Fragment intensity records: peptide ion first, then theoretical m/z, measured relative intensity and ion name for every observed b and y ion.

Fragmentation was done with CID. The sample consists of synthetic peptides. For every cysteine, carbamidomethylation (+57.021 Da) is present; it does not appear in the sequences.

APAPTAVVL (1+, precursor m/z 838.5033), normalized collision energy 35
-----
#1 438.235;11 "b5"
#2 509.272;17 "b6"
#3 599.376;40 "y6"
#4 608.340;77 "b7"
#5 670.413;6 "y7"
#6 707.409;100 "b8"
#7 767.466;2 "y8"
-----

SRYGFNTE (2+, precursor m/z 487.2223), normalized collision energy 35
-----
#1 148.060;20 "y1"
#2 244.140;30 "b2"
#3 249.108;50 "y2"
#4 363.151;20 "y3"
#5 407.204;10 "b3"
#6 413.696;60 "b7 2+"
#7 443.706;50 "y7 2+"
#8 464.225;40 "b4"
#9 611.294;50 "b5"
#10 725.337;90 "b6"
#11 730.304;50 "y6"
#12 826.384;100 "b7"
-----

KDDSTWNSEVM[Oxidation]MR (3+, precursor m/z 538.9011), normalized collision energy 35
-----
#1 276.635;8 "y4 2+"
#2 306.159;17 "y2"
#3 367.161;17 "b6 2+"
#4 384.673;17 "y6 2+"
#5 424.183;25 "b7 2+"
#6 441.694;33 "y7 2+"
#7 453.195;42 "y3"
#8 467.699;33 "b8 2+"
#9 547.236;17 "b5"
#10 552.263;100 "y4"
#11 581.754;25 "b10 2+"
#12 655.272;17 "b11 2+"
#13 681.306;33 "y5"
#14 720.792;17 "b12 2+"
#15 733.315;33 "b6"
#16 768.338;33 "y6"
#17 847.358;25 "b7"
-----

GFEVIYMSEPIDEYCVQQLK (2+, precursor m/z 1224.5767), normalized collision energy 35
-----
#1 388.255;1 "y3"
#2 433.208;2 "b4"
#3 516.314;4 "y4"
#4 546.292;3 "b5"
#5 615.382;4 "y5"
#6 709.356;6 "b6"
#7 775.413;7 "y6"
#8 840.396;10 "b7"
#9 927.428;6 "b8"
#10 938.476;7 "y7"
#11 951.934;3 "y15 2+"
#12 1008.476;2 "y16 2+"
#13 1056.471;13 "b9"
#14 1067.519;6 "y8"
#15 1182.546;14 "y9"
#16 1266.608;2 "b11"
#17 1295.630;1 "y10"
#18 1392.683;100 "y11"
#19 1510.677;2 "b13"
#20 1521.725;16 "y12"
#21 1608.757;22 "y13"
#22 1673.740;3 "b14"
#23 1739.798;10 "y14"
#24 1902.861;8 "y15"
#25 1932.839;2 "b16"
-----

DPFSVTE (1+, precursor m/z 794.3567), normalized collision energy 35
-----
#1 249.108;2 "y2"
#2 360.155;18 "b3"
#3 435.209;9 "y4"
#4 447.187;24 "b4"
#5 546.256;56 "b5"
#6 582.277;7 "y5"
#7 647.304;100 "b6"
#8 679.330;7 "y6"
-----

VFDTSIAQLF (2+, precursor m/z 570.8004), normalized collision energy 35
-----
#1 166.086;12 "y1"
#2 247.144;1 "b2"
#3 279.170;25 "y2"
#4 362.171;5 "b3"
#5 407.229;17 "y3"
#6 463.219;11 "b4"
#7 478.266;100 "y4"
#8 550.251;9 "b5"
#9 591.350;9 "y5"
#10 663.335;91 "b6"
#11 678.382;9 "y6"
#12 734.372;21 "b7"
#13 779.430;3 "y7"
#14 862.430;36 "b8"
#15 894.457;3 "y8"
#16 975.515;49 "b9"
-----